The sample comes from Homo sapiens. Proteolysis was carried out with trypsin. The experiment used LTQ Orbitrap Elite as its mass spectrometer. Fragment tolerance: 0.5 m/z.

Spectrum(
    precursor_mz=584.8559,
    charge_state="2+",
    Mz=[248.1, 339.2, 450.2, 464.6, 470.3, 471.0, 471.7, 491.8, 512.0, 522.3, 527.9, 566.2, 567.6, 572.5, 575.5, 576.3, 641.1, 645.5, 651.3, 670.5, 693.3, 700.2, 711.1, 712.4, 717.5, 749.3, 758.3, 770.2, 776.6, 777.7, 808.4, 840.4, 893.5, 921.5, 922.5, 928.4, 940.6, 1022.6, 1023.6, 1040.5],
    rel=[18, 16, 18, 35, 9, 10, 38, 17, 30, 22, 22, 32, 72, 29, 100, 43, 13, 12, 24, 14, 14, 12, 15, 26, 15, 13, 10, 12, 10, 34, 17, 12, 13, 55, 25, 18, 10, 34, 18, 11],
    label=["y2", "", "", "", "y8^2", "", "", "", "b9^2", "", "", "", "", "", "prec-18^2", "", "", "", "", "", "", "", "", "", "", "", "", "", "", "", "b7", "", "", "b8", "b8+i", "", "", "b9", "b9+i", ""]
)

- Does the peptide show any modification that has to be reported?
  No, none.

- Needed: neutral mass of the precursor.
  1167.697 Da; that is (m/z − 1.00728) times 2.

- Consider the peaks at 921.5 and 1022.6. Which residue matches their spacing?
  A residue mass of 101.0, that of threonine (T), matches the observed gap of 101.1.

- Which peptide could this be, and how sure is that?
  * TQIKVTHLTK [0.90]

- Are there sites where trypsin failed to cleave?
  1 (after K4).

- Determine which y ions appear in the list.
  y2 and y8.

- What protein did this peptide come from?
  Titin (TTN, Q8WZ42), residues 29725 to 29734.